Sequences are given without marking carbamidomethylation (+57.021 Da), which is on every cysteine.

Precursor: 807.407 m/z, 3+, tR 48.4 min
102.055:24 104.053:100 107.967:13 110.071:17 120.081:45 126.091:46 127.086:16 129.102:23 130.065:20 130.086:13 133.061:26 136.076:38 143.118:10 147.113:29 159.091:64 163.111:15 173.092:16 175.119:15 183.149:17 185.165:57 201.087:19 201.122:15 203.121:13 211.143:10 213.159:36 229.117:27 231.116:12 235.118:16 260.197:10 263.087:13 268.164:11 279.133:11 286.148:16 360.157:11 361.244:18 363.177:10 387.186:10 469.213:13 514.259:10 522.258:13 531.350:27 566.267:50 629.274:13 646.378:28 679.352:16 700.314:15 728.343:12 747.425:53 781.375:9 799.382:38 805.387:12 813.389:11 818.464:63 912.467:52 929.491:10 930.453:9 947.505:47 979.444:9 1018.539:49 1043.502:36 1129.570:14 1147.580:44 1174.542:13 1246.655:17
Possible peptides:
#1 VLEDGDVAIMMVEAEATDK[+42.0106]TIK	confident
Molecular formula: C103H174N24O38S2
Bonds covered: 17 of 21
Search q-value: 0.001
From protein: Polyribonucleotide nucleotidyltransferase (pnp, Q8CJQ6)
Precursor neutral mass: 2419.199 Da
Ions assigned: {"Imm-M": 104.053, "y7": 818.464, "a2": 185.165, "y6": 747.425, "b9": 912.467, "y9": 1018.539, "y8": 947.505, "Imm-K(ac)-NH3": 126.091, "y10": 1147.580, "b8": 799.382, "b2": 213.159, "b10": 1043.502, "y1": 147.113, "y5": 646.378, "int VE": 229.117, "y4": 531.350, "Imm-E": 102.055, "y1-H2O": 129.102, "int EA": 201.087, "y3": 361.244, "y11": 1246.655, "int AT": 173.092, "int VE-CO": 201.122, "y10-H2O": 1129.570, "b6": 629.274, "int MV-CO": 203.121, "y1-NH3": 130.086, "int MM": 263.087, "b11": 1174.542, "int MV": 231.116, "b7": 728.343, "int MVE": 360.157, "y2": 260.197, "Imm-K(ac)": 143.118, "y8-H2O": 929.491, "int TDK[+42.0106]": 387.186, "b8-H2O": 781.375}

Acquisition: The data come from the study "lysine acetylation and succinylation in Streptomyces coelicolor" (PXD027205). Sample: Streptomyces coelicolor. The study maps lysine acetylation and succinylation in Streptomyces coelicolor and tests how deleting the sirtuin-type deacylases CobB1 and CobB2 changes them. Wild type was profiled for the acetylome, and wild type, ∆SccobB1 and ∆SccobB2 were quantified in three biological replicates after antibody enrichment of acetylated or succinylated peptides. The sample: strain: M145; material: mycelium cells; medium: TSB with 50 mM glucose; time: log phase, 2 days. Peptides were generated by digestion with trypsin. Acquisition details: instrument Q Exactive HF-X, fragmentation HCD.